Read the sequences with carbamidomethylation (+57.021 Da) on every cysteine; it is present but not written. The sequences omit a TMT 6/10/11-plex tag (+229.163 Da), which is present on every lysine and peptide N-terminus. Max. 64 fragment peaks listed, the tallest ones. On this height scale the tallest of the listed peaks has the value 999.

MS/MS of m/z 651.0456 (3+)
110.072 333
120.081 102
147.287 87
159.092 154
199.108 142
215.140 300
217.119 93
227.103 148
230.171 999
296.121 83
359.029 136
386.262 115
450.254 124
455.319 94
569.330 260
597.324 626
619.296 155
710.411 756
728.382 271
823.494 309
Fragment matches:
mz,ion
120.081,immonium F
199.108,y2-18
217.119,y2
227.103,internal PE
230.171,whole tag
450.254,b2
455.319,internal KP
569.330,a3
597.324,b3
710.411,b4
823.494,b5
Plausible peptides:
* YGFLLPESQIKPT	90%
Modified residues: only the fixed ones | Molecular formula: C87[13C]8H149N17[15N]2O24 | Monoisotopic mass: 1950.1232 Da | Bonds covered: 5 of 12 | Organism: Danio rerio | Residues the ladder does not order: Y1-G2, P6-K11, P12-T13

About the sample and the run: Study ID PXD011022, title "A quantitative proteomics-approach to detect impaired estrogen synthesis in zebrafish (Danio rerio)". In terms of species, the sample is from Danio rerio. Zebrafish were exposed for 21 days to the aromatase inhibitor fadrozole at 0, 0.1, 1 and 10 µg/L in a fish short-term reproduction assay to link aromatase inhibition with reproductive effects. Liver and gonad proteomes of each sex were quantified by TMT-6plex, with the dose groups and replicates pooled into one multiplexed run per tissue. The sample: material: liver; time: 21 days exposure. Cleaved with trypsin. Source instrument: Q Exactive.